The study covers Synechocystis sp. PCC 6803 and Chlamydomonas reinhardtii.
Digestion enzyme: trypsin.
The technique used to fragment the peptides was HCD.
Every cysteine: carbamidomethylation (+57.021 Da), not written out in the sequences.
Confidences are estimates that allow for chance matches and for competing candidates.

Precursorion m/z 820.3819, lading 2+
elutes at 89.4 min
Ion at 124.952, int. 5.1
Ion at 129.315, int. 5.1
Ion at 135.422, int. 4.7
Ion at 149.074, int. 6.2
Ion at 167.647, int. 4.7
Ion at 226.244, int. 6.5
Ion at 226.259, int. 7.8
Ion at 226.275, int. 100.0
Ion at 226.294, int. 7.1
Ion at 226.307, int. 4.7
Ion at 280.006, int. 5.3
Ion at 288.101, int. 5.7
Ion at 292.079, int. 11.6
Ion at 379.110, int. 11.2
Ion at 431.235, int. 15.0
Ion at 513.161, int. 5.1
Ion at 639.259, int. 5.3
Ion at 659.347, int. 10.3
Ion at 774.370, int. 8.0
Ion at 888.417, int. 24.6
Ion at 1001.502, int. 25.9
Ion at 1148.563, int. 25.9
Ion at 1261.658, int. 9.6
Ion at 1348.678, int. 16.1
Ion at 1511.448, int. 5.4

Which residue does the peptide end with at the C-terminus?
Arginine [R].

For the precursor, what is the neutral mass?
By the relation M = (m/z − 1.00728) × 2, M is 1638.749 Da.

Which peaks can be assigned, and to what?
- b(2), 292.08
- b(3), 379.11
- y(5), 431.24
- b(5), 639.26
- y(7), 659.35
- y(8), 774.37
- y(9), 888.42
- y(10), 1001.50
- y(11), 1148.56
- y(12), 1261.66
- y(13), 1348.68

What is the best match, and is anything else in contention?
- MCSLFINDLDAGAGR, 99%